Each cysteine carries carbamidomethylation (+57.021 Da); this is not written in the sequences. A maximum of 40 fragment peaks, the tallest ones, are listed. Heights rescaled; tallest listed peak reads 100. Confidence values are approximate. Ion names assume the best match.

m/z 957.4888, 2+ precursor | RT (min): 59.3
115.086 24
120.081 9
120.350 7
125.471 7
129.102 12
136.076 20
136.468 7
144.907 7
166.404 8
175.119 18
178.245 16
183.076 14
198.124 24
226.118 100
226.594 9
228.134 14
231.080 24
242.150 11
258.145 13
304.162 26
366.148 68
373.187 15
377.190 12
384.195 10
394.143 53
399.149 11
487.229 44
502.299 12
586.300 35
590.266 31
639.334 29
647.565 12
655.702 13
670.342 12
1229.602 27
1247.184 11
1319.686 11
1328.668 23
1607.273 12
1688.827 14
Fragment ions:
226.118,b2
487.229,b4
586.300,b5
639.334,y5
1229.602,y10
198.124,a2
1328.668,y11
136.076,Imm-Y
373.187,b3
258.145,y2-H2O
129.102,y1-H2O
120.081,Imm-F
Best candidate: (+26.02)-AQFNVVYNEAISYLEK
Match probability: 0.40
Other contenders: n/a

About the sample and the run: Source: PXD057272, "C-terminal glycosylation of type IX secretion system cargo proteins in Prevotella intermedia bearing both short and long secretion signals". Sample from Prevotella intermedia ATCC 25611 = DSM 20706. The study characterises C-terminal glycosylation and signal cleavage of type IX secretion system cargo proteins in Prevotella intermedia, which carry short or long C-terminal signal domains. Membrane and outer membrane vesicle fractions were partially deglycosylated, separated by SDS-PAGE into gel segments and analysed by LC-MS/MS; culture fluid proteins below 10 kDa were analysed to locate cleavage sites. Cleavage enzyme: trypsin. The instrument used was Orbitrap Fusion Lumos.